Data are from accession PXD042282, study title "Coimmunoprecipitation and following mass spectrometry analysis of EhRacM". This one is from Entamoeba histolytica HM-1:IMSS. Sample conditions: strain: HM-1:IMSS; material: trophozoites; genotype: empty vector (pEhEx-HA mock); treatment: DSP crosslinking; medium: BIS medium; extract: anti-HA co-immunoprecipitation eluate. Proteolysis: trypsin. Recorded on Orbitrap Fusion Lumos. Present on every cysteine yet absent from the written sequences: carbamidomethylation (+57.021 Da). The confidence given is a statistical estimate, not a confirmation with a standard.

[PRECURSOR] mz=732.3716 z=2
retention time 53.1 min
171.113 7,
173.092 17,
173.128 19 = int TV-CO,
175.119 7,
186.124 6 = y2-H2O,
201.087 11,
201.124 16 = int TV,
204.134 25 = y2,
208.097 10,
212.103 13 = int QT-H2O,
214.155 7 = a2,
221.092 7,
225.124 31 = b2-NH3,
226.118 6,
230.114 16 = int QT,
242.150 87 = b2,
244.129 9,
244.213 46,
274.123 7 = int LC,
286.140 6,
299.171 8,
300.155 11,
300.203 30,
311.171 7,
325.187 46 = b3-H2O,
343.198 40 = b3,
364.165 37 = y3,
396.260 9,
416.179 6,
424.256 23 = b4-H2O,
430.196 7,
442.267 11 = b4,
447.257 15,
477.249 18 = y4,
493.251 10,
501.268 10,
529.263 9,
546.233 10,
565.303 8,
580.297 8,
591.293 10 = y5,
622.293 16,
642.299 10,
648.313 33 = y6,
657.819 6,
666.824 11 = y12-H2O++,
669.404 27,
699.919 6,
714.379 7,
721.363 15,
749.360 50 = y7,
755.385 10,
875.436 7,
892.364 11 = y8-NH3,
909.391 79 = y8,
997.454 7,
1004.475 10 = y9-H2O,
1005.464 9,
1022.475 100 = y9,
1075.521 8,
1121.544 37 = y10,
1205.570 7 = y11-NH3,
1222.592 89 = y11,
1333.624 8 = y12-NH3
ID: IQTVLCTGNLCGK 99%
PTMs: only the fixed ones | Molecular formula: C60H106N18O20S2 | Bonds covered: 10 of 12 | Protein's organism: Entamoeba histolytica